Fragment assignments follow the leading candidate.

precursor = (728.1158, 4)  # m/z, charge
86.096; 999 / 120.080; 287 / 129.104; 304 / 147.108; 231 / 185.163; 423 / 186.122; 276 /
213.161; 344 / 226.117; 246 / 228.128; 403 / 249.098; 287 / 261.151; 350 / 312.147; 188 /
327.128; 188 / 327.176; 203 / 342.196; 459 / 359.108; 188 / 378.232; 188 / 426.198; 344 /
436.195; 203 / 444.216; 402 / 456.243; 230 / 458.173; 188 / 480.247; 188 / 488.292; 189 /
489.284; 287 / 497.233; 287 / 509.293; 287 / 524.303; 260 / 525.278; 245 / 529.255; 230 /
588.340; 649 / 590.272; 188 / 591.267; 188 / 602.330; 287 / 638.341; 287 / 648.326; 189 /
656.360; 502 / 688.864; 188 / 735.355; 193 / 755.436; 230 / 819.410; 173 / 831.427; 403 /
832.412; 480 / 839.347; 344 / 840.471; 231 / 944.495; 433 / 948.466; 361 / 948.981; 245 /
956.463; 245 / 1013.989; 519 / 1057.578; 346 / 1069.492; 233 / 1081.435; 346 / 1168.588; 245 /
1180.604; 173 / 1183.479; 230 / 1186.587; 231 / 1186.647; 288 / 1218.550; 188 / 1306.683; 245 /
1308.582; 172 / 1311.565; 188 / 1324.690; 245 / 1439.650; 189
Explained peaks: {"Imm-L/I": 86.096, "a2": 185.163, "b2": 213.161, "y2": 261.151, "b3": 342.196, "LNEV internal": 456.243, "b5-H2O": 524.303, "y5": 588.340, "b6-H2O": 638.341, "b6": 656.360, "b7": 755.436, "y7": 831.427, "y8": 944.495, "y16²⁺": 948.466, "y17²⁺": 1013.989, "y9": 1057.578, "y18-NH3²⁺": 1069.492, "y10": 1186.647, "y11-NH3": 1306.683}
Putative peptide: VLESINVQMDENTLHEILNEVDLNK
Probability: 0.99
Chemical formula: C124H205N33O45S
Calculated mass: 2908.4488 Da
Share of listed intensity explained: 41%
Bonds covered: 12 of 24

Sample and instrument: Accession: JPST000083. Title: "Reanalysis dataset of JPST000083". The sample was prepared from Homo sapiens. Experimental condition: strain: 414C2 induced pluripotent stem cell line; material: cells. Digestion was done with trypsin. Instrument | TripleTOF 5600.